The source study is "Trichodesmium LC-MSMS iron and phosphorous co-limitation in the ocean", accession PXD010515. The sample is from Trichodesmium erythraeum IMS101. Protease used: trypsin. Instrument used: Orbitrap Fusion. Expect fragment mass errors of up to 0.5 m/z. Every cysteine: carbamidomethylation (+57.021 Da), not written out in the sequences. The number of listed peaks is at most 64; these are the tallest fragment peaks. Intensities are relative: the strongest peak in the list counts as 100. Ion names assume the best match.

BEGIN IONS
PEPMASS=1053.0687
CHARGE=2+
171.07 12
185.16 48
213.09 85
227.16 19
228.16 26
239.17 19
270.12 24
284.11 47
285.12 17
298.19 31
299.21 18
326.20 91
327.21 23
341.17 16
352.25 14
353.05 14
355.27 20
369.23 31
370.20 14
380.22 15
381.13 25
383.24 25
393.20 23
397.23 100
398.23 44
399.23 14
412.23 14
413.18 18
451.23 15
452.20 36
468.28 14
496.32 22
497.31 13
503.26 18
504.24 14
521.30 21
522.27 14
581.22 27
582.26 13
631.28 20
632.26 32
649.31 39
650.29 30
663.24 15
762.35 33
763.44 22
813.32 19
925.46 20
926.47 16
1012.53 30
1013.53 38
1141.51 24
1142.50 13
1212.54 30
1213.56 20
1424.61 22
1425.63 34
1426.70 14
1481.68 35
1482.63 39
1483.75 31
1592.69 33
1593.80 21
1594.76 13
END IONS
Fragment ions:
- y3 +FVK, 393.20
- y4 +Q, 521.30
- y5 +Q, 649.31
- y6 +I, 762.35
- y7 +Y, 925.46
- y8 +S, 1012.53
- y9 +E, 1141.51
- y10 +A, 1212.54
- y12 +PD, 1424.61
- y13 +G, 1481.68
- b2 +VL, 213.09
- b3 +L, 326.20
- b4 +A, 397.23
- b5 +V, 496.32
- y2-H2O, 228.16
- y4-H2O, 503.26
- y5-H2O, 631.28
- y5-NH3, 632.26
- y14-NH3, 1592.69
- b4-NH3, 380.22
- a2, 185.16
- a3, 298.19
- a4, 369.23
- a5, 468.28
- y9 isotope, 1142.50
- y10 isotope, 1213.56
- y13 isotope, 1482.63
- y14-NH3 isotope, 1593.80
Peptide matches:
- VLLAVQGPDAESYIQQFVK (confidence 99%)
Modifications: none | Molecular formula: C97H153N23O29 | Calculated mass: 2104.1205 Da | Precursor mass error: +1.1 ppm | Explained intensity: 55% | Bonds covered: 14 of 18 | Protein match: Aminomethyltransferase (gcvT, Q113P0) | Protein positions: 159-177 | Neutral mass: 2104.123 Da | Stretches of unproven order: V1-L2, P8-D9, F17-K19